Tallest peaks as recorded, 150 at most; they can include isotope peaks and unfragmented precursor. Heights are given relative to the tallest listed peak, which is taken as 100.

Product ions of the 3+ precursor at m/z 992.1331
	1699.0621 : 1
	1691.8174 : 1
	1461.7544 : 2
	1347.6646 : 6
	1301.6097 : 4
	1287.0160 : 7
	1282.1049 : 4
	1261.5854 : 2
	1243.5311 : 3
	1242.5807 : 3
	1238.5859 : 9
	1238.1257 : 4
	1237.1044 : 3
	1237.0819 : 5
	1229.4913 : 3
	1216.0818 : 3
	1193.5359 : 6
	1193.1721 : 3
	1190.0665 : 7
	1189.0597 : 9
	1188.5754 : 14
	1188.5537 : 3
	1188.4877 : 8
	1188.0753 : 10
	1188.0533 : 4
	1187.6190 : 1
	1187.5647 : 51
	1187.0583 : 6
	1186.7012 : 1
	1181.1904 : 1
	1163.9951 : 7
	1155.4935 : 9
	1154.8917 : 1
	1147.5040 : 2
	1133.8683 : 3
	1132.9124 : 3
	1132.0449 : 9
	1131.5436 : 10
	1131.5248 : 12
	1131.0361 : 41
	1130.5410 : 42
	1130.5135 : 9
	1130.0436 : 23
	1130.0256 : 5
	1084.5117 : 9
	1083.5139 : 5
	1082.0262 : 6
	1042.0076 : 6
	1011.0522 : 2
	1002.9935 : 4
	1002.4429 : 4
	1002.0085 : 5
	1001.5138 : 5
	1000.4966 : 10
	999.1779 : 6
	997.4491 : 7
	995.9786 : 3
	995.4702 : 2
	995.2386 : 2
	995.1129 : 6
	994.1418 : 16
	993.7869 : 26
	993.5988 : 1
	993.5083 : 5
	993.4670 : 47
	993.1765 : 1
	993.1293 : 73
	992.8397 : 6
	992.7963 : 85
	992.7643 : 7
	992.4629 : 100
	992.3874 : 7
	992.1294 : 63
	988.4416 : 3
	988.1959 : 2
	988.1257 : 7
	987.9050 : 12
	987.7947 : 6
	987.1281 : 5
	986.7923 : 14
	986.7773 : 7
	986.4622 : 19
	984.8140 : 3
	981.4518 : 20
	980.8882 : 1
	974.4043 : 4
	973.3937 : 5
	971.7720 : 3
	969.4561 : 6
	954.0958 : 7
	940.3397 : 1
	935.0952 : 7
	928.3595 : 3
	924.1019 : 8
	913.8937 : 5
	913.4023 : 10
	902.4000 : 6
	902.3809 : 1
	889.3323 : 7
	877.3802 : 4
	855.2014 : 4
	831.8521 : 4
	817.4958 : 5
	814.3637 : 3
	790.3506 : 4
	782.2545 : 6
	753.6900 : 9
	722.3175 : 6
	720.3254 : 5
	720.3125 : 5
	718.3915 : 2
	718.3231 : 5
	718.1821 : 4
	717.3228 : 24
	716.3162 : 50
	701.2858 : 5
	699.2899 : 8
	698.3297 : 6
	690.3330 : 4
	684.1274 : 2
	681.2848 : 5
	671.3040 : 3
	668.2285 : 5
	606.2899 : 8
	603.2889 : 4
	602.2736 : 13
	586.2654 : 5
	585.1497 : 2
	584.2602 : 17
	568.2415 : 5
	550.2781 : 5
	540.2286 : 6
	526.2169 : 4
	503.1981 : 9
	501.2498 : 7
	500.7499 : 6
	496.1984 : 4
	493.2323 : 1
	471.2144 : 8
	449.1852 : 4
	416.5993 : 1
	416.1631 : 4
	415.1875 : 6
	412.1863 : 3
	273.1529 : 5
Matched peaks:
- y6, 790.3506
- y8, 1000.4966
- y8++, 500.7499
- y11, 1347.6646
- y17++, 1001.5138
- y19++, 1130.0436
- y20++, 1187.0583
- b5, 503.1981
- b6, 602.2736
- b7, 716.3162
- b9, 973.3937
- b6-H2O, 584.2602
- b7-NH3, 699.2899
- prec-NH3+++, 986.4622
- prec+++, 992.1294
- internal-NSVN, 415.1875
- internal-PLAHM, 550.2781
- y8++ isotope, 501.2498
- b7 isotope, 717.3228
- b7 2nd isotope, 718.3231
- b9 isotope, 974.4043
- prec-NH3+++ isotope, 986.7923
- prec-NH3+++ 2nd isotope, 987.1281
- prec+++ isotope, 992.4629
- prec+++ 2nd isotope, 992.7963
- prec+++ 3rd isotope, 993.1293
- y17++ isotope, 1002.0085
- y19++ isotope, 1130.5410
- y19++ 2nd isotope, 1131.0361
- y19++ 3rd isotope, 1131.5436
Rank 1: ATENSVNPC[Carbamidomethyl]PDDTLISFLPLAHMFER [tentative]

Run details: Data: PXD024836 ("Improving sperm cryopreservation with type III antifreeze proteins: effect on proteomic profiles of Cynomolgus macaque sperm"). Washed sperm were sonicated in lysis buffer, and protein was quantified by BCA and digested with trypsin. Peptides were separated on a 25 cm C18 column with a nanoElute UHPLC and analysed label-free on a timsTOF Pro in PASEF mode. Recorded for this sample: organism: Macaca fascicularis; material: sperm. For digestion, trypsin was used. Acquisition was done on timsTOF Pro.